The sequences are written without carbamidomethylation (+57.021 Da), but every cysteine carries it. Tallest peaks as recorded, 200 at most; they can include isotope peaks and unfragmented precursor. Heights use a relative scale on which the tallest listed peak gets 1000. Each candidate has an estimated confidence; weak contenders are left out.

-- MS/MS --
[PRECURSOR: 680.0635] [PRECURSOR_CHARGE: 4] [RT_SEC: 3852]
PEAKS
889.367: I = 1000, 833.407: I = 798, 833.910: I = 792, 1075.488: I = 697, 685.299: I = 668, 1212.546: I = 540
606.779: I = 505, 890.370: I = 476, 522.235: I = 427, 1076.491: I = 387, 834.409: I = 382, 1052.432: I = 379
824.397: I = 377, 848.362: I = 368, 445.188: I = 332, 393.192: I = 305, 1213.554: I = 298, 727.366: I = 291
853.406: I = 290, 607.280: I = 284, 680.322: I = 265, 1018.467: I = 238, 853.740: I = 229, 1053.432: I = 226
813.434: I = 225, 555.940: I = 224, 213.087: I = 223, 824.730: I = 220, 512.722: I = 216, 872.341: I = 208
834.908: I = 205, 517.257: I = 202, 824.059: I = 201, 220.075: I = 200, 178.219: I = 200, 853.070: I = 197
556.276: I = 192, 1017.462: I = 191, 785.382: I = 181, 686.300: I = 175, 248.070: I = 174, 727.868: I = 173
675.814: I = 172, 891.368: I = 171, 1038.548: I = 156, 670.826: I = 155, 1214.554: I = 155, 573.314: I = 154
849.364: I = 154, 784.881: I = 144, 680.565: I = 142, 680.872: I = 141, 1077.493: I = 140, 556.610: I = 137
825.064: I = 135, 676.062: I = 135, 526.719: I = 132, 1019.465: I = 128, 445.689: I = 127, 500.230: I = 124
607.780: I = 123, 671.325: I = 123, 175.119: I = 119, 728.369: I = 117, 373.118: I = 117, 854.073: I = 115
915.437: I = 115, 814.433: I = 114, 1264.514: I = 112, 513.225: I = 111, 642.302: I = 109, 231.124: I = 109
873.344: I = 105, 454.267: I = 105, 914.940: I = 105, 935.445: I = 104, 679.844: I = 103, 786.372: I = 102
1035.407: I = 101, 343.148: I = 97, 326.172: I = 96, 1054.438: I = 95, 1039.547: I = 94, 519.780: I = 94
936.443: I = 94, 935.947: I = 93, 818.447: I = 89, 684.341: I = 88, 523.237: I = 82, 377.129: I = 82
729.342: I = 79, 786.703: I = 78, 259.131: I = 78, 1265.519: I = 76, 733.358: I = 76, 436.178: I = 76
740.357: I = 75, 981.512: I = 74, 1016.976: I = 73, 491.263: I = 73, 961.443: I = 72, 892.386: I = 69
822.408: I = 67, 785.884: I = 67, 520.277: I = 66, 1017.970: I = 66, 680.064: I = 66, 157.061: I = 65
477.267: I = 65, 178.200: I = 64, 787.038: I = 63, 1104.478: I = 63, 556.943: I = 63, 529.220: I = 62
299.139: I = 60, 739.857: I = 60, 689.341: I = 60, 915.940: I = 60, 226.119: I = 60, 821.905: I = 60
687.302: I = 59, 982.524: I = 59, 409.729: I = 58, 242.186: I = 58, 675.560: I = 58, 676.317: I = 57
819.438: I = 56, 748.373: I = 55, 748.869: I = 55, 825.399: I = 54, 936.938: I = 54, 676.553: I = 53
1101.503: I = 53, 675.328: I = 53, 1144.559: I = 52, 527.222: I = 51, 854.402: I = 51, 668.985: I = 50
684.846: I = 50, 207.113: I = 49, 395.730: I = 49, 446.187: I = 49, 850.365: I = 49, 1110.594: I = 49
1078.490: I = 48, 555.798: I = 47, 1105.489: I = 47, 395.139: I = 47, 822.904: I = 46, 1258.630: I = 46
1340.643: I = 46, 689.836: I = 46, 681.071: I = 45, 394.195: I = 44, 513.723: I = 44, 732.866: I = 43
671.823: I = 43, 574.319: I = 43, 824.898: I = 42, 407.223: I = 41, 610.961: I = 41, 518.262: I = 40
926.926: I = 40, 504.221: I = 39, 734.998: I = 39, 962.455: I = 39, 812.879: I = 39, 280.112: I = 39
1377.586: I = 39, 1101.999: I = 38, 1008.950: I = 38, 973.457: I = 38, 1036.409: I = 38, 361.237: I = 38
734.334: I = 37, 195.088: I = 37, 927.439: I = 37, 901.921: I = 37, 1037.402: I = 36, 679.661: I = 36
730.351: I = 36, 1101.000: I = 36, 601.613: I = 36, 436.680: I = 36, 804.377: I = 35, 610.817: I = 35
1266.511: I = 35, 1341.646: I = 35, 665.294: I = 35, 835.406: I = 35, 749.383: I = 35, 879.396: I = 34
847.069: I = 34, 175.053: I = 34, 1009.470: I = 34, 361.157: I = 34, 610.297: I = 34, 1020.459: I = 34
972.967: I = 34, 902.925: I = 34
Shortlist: {"CSLRPCDYPDIKHGGLYYESMR": "near certain"}
Intensity explained: 75%
Bonds covered: 18 of 21
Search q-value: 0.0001
Observed mass: 2716.225 Da
Stretches of unproven order: P5-D7, S20-M21
Annotation:
  175.12 y1
  195.09 internal HG
  213.09 internal PD
  220.08 a2
  242.19 internal IK
  248.07 b2
  259.13 b4++
  326.17 internal PDI
  361.16 b3
  373.12 internal PCD
  393.19 y3
  394.20 y3 isotope
  436.18 b7-H2O++
  436.68 b7-H2O++ isotope
  445.19 b7++
  445.69 b7++ isotope
  446.19 b7++ 2nd isotope
  454.27 internal PDIK
  500.23 b4-NH3
  504.22 y4-H2O
  517.26 b4
  518.26 b4 isotope
  522.24 y4
  523.24 y4 isotope
  526.72 b8++
  527.22 b8++ isotope
  529.22 internal RPCD
  555.94 y14+++
  556.28 y14+++ isotope
  556.61 y14+++ 2nd isotope
  556.94 y14+++ 3rd isotope
  606.78 y10++
  607.28 y10++ isotope
  607.78 y10++ 2nd isotope
  610.30 y15+++
  670.83 y11++
  671.33 y11++ isotope
  671.82 y11++ 2nd isotope
  675.56 parent-H2O++++
  675.81 parent-H2O++++ isotope
  676.06 parent-H2O++++ 2nd isotope
  676.32 parent-H2O++++ 3rd isotope
  680.06 parent++++
  685.30 y5
  686.30 y5 isotope
  687.30 y5 2nd isotope
  727.37 y12++
  727.87 y12++ isotope
  728.37 y12++ 2nd isotope
  734.33 y18+++
  784.88 y13++
  785.38 y13++ isotope
  785.88 y13++ 2nd isotope
  786.37 y19+++
  786.70 y19+++ isotope
  787.04 y19+++ 2nd isotope
  812.88 b13-H2O++
  824.06 y20+++
  824.40 y14-H2O++
  824.90 y14-H2O++ isotope
  825.40 y14-H2O++ 2nd isotope
  833.41 y14++
  833.91 y14++ isotope
  834.41 y14++ 2nd isotope
  834.91 y14++ 3rd isotope
  848.36 y6
  849.36 y6 isotope
  850.37 y6 2nd isotope
  853.07 y21+++
  853.41 y21+++ isotope
  853.74 y21+++ 2nd isotope
  854.07 y21+++ 3rd isotope
  872.34 b7-NH3
  873.34 b7-NH3 isotope
  889.37 b7
  890.37 b7 isotope
  891.37 b7 2nd isotope
  914.94 y15++
  915.44 y15++ isotope
  915.94 y15++ 2nd isotope
  926.93 b16-NH3++
  935.45 b16++
  935.95 b16++ isotope
  936.44 b16++ 2nd isotope
  936.94 b16++ 3rd isotope
  961.44 y7
  962.46 y7 isotope
  1016.98 b17++
  1018.47 y8
  1019.47 y8 isotope
  1035.41 b8-NH3
  1036.41 b8-NH3 isotope
  1052.43 b8
  1053.43 b8 isotope
  1054.44 b8 2nd isotope
  1075.49 y9
  1076.49 y9 isotope
  1077.49 y9 2nd isotope
  1078.49 y9 3rd isotope
  1101.00 y18++
  1101.50 y18++ isotope
  1102.00 y18++ 2nd isotope
  1212.55 y10
  1213.55 y10 isotope
  1214.55 y10 2nd isotope
  1264.51 b10
  1265.52 b10 isotope
  1266.51 b10 2nd isotope
  1340.64 y11
  1341.65 y11 isotope
  1377.59 b11

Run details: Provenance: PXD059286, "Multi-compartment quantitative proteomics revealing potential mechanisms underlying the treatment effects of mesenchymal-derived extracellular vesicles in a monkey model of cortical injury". Source species: Macaca mulatta. The sample: material: depleted plasma; health: cortical injury of primary motor cortex; time: 14 days after injury (before second infusion). Enzyme: trypsin. Instrument: Orbitrap Fusion Lumos, HCD.